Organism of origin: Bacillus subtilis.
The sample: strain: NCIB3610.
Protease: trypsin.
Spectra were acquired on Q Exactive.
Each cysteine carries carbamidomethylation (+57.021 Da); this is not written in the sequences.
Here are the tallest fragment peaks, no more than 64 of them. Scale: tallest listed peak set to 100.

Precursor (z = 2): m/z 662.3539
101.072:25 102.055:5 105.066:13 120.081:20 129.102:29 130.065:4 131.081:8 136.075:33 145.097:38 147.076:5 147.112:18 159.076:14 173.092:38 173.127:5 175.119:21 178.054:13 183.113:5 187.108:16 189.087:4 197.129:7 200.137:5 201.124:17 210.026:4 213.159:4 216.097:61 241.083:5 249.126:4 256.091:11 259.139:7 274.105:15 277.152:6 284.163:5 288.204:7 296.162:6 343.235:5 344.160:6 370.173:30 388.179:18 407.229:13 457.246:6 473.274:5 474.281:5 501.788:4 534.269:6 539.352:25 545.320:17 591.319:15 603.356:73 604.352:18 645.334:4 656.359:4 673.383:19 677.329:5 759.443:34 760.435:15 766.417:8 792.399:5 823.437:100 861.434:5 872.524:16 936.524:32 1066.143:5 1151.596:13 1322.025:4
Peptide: TASQIGYPVM[Oxidation]LK (0.99)
Elemental formula: C59H98N14O18S | Theoretical neutral mass: 1322.6904 Da | Error: +2.1 ppm | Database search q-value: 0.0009 | From protein: Biotin carboxylase 2 (accC2, O34544) | Position in protein: 147-158 | Organism: Bacillus subtilis | Precursor neutral mass: 1322.693 Da
Labelled peaks:
101.072 25 Q immonium
102.055 5 ?
105.066 13 ?
120.081 20 ?
129.102 29 y1-H2O
130.065 4 ?
131.081 8 internal-AS-CO
136.075 33 Y immonium
145.097 38 a2
147.076 5 ?
147.112 18 y1
159.076 14 internal-AS
173.092 38 b2
173.127 5 ?
175.119 21 ?
178.054 13 ?
183.113 5 ?
187.108 16 ?
189.087 4 ?
197.129 7 internal-PV
200.137 5 ?
201.124 17 ?
210.026 4 ?
213.159 4 ?
216.097 61 internal-SQ
241.083 5 ?
249.126 4 ?
256.091 11 ?
259.139 7 ?
274.105 15 ?
277.152 6 ?
284.163 5 ?
288.204 7 ?
296.162 6 ?
343.235 5 y3-CH4SO
344.160 6 ?
370.173 30 b4-H2O
388.179 18 b4
407.229 13 y3
457.246 6 internal-PVM[Oxidation]L
473.274 5 ?
474.281 5 ?
501.788 4 ?
534.269 6 ?
539.352 25 y5-CH4SO
545.320 17 ?
591.319 15 ?
603.356 73 y5
604.352 18 ?
645.334 4 ?
656.359 4 ?
673.383 19 ?
677.329 5 ?
759.443 34 y7-CH4SO
760.435 15 ?
766.417 8 y6
792.399 5 ?
823.437 100 y7
861.434 5 ?
872.524 16 y8-CH4SO
936.524 32 y8
1066.143 5 ?
1151.596 13 y10
1322.025 4 ?